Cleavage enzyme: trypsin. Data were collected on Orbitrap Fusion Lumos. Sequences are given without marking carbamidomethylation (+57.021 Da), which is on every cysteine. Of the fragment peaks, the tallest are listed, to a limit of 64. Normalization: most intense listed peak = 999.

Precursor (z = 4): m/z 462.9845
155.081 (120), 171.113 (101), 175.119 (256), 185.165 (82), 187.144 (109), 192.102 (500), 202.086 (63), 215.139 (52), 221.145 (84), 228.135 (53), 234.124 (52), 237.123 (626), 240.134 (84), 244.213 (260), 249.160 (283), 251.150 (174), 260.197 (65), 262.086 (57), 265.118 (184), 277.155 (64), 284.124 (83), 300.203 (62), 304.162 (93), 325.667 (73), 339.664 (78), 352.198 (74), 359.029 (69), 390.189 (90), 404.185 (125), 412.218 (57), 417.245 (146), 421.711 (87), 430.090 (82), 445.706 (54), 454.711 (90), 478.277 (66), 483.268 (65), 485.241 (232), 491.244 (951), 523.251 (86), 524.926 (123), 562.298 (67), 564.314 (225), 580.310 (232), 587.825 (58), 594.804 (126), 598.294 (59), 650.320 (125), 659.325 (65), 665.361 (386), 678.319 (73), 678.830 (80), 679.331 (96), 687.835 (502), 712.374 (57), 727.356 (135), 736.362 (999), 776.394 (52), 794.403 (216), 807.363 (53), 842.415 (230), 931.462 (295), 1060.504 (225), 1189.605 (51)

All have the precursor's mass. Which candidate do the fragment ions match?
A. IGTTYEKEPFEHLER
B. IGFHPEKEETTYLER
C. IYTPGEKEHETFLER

C.

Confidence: 0.99
Peak assignments: 155.081 -> internal PG | 175.119 -> y1 | 237.123 -> internal YT-28 | 249.160 -> a2 | 265.118 -> internal YT | 277.155 -> b2 | 284.124 -> internal PGE | 304.162 -> y2 | 412.218 -> internal PGEK | 417.245 -> y3 | 491.244 -> y12^3 | 524.926 -> y13^3 | 564.314 -> y4 | 594.804 -> y9^2 | 650.320 -> y10-18^2 | 659.325 -> y10^2 | 665.361 -> y5 | 678.319 -> internal PGEKEH | 678.830 -> y11-18^2 | 679.331 -> y11-18^2+i | 687.835 -> y11^2 | 727.356 -> y12-18^2 | 736.362 -> y12^2 | 776.394 -> y6-18 | 794.403 -> y6 | 931.462 -> y7 | 1060.504 -> y8